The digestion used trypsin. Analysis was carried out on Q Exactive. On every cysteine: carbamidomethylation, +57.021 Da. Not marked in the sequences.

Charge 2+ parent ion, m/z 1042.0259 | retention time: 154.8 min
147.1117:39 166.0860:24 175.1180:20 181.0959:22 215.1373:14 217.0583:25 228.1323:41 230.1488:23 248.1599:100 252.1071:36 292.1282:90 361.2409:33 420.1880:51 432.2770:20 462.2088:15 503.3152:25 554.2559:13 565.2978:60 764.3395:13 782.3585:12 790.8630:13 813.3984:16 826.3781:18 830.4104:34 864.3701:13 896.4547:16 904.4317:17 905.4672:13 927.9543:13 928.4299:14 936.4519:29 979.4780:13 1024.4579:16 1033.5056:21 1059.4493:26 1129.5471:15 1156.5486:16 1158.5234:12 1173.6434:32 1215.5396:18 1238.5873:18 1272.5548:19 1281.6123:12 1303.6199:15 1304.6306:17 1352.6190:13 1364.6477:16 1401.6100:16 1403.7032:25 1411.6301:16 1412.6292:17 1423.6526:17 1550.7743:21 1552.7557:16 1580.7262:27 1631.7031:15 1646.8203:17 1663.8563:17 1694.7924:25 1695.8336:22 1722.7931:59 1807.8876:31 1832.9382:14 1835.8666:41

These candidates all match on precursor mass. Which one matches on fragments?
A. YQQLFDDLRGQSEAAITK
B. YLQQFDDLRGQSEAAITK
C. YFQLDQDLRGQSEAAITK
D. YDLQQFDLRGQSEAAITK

It is A, YQQLFDDLRGQSEAAITK.

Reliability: 99%
Peak labels: 147.1117 is y1 | 248.1599 is y2 | 361.2409 is y3 | 432.2770 is y4 | 503.3152 is y5 | 1173.6434 is y11 | 1403.7032 is y13 | 1550.7743 is y14 | 1663.8563 is y15 | 896.4547 is y16++ | 292.1282 is b2 | 420.1880 is b3 | 1364.6477 is b11 | 1580.7262 is b13 | 790.8630 is b13++ | 826.3781 is b14++ | 1722.7931 is b15 | 1835.8666 is b16 | 230.1488 is y2-H2O | 830.4104 is y8-NH3 | 1646.8203 is y15-NH3 | 782.3585 is b13-NH3++ | 1694.7924 is a15 | 1807.8876 is a16 | 1033.5056 is p-NH3++ | 215.1373 is internal-IT